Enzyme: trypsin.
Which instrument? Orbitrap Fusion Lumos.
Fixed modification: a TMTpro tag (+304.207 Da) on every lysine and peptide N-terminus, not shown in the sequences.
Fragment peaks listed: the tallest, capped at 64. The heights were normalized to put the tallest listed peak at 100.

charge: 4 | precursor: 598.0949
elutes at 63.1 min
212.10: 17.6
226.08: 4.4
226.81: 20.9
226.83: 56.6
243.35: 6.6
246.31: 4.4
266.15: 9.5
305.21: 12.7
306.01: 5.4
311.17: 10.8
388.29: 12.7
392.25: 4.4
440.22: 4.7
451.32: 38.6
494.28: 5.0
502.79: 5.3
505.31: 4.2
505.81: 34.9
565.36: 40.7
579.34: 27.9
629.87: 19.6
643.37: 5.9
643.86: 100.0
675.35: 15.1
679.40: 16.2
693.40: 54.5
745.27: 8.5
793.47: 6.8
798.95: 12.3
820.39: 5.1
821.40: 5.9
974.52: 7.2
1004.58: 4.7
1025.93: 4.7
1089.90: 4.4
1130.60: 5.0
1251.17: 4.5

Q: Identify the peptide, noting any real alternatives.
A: {"SGEKFEVPNVENK": 0.99}

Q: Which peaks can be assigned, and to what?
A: 451.32: y1+, 565.36: y2+, 793.47: y4+, 1004.58: y6+, 502.79: y6++, 392.25: b1+, 505.81: b4++, 579.34: b5++, 643.86: b6++, 693.40: b7++, 798.95: b9++, 494.28: y6-NH3++, 212.10: internal PN, 311.17: internal VPN, 440.22: internal EVPN, 305.21: whole tag

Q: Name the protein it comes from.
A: Elongation factor P (efp, Q6MKB4), residues 56 to 68.

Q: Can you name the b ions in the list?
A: b1, b4, b5, b6, b7 and b9.

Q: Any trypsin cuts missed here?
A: The chain stayed uncut after K4, which makes 1.

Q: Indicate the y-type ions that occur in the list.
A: y1, y2, y4 and y6.